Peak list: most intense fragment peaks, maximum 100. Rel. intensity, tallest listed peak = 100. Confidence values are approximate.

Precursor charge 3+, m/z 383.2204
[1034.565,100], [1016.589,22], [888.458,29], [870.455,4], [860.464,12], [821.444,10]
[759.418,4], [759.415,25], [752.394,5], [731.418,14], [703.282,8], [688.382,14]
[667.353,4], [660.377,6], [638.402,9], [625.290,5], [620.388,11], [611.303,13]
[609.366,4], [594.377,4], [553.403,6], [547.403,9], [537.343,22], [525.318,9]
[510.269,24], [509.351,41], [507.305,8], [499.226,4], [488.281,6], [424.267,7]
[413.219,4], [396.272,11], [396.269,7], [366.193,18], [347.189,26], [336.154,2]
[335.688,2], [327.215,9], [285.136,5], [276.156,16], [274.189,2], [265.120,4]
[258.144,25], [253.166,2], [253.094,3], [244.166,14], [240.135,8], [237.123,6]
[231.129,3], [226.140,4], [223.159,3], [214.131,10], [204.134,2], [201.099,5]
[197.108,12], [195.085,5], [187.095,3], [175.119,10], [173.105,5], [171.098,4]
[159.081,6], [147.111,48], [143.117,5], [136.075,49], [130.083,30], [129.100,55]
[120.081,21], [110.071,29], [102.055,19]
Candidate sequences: {"LGRPLTYAEK": 0.99}
Modified residues: none
Share of listed intensity explained: 41%
Bond coverage: 8 of 9
Residues whose order the peaks leave open: G2-R3
Matched peaks: 147.111 is y1, 276.156 is y2, 347.189 is y3, 611.303 is y5, 821.444 is y7, 1034.565 is y9, 327.215 is b3, 424.267 is b4, 537.343 is b5, 638.402 is b6, 258.144 is y2-H2O, 620.388 is b6-H2O, 143.117 is a2, 396.272 is a4, 336.154 is TYA internal, 102.055 is immonium E, 136.075 is immonium Y

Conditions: Enzyme used for proteolysis: trypsin.